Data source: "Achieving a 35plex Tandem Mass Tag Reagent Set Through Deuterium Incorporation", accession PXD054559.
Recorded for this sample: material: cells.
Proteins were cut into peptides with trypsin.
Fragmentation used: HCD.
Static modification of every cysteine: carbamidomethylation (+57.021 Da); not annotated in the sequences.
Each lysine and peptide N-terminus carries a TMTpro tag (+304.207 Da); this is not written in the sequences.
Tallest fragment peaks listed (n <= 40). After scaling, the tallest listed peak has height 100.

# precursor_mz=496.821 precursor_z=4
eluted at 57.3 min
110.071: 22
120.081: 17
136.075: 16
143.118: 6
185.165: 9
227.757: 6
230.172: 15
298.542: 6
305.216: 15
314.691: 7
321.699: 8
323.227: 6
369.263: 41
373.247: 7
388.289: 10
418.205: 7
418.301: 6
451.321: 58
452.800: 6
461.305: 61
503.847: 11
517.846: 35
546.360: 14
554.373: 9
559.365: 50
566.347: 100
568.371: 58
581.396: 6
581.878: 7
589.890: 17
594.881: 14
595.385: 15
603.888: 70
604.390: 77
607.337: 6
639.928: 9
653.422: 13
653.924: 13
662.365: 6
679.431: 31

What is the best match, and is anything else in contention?
KPSLTAVIDK 0.99

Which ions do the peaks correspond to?
305.216 cleaved tag, 369.263 b1++, 451.321 y1, 461.305 b3++, 517.846 b4++, 559.365 b5-H2O++, 566.347 y2, 568.371 b5++, 594.881 b6-H2O++, 595.385 b6-H2O++ iso1, 603.888 b6++, 604.390 b6++ iso1, 653.422 b7++, 653.924 b7++ iso1, 679.431 y3

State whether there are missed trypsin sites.
It has none.

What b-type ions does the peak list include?
b1, b3, b4, b5, b6 and b7.